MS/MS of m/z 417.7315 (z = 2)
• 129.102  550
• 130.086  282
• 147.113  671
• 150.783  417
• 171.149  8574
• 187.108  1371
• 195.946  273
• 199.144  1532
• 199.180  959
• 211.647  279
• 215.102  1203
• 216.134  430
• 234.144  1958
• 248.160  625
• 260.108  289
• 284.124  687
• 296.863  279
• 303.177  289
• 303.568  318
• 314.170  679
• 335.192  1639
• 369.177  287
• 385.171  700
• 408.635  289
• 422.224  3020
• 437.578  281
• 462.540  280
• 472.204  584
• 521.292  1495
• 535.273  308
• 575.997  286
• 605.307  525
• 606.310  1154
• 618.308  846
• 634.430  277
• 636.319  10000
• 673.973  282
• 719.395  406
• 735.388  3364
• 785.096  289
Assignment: VVDVSTSK - 99%
Modified residues: none
Intensity explained: 78%
Bond coverage: 7 of 7
Protein: Eukaryotic translation initiation factor 5A (CHLRE_02g097400v5, A8I297)
Position in protein: 42-49
Organism: Chlamydomonas reinhardtii
Observed mass: 833.448 Da
Order not fixed by the main ion series: none
Annotated peaks:
- y6, 636.319
- a2, 171.149
- y7, 735.388
- y4, 422.224
- y2, 234.144
- y3, 335.192
- b2, 199.144
- y5, 521.292
- int VS, 187.108
- int VD, 215.102
- y6-H2O, 618.308
- b3, 314.170
- y1, 147.113
- y1-H2O, 129.102
- y2-H2O, 216.134
- y1-NH3, 130.086

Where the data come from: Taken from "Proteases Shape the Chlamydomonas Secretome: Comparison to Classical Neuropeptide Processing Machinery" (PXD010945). Sampled organism(s): Chlamydomonas reinhardtii. Recorded for this sample: material: soluble secretome of mating gametes; extract: SDS-PAGE gel slice, tryptic digest. Protease used: trypsin. Spectra from Orbitrap Fusion.